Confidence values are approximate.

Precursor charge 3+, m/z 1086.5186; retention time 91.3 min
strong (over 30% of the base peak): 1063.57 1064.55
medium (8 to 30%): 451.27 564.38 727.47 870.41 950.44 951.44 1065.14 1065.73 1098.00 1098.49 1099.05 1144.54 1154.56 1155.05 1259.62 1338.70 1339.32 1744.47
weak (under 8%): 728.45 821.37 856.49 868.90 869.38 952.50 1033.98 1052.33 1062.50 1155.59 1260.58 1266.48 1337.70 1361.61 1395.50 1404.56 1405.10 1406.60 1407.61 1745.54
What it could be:
  (tmtpro)-LAC(cam)TAELPNSC(cam)NTDFDC(cam)QEYLK(tmtpro), probability 99%
Elemental formula: C126[13C]14H219N31[15N]4O47S3
Backbone bonds with an ion: 11 of 21
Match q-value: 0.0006
Ions assigned:
b7	1063.57
b7 isotope	1064.55
y15^2+	1098.00
b6	950.44
y1	451.27
y2	564.38
y3	727.47
y7	1259.62
b6 isotope	951.44
y16^2+	1154.56
b20-18^2+	1338.70
y6	1144.54
b5	821.37
y7 isotope	1260.58
b10	1361.61
y4	856.49
b21^2+	1404.56
b19^2+	1266.48
y8	1406.60
y3 isotope	728.45
y8 isotope	1407.61

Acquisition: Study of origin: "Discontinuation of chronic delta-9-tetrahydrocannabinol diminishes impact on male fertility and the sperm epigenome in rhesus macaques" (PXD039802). The sample derives from Macaca mulatta. Experimental condition: run type: fraction series; material: seminal fluid; mixed conditions: pre-THC, moderate THC, heavy THC and post-discontinuation samples plus pooled reference. Digestion protease: trypsin. Run on Orbitrap Fusion. The fragment scans are low resolution (about ±0.5 m/z).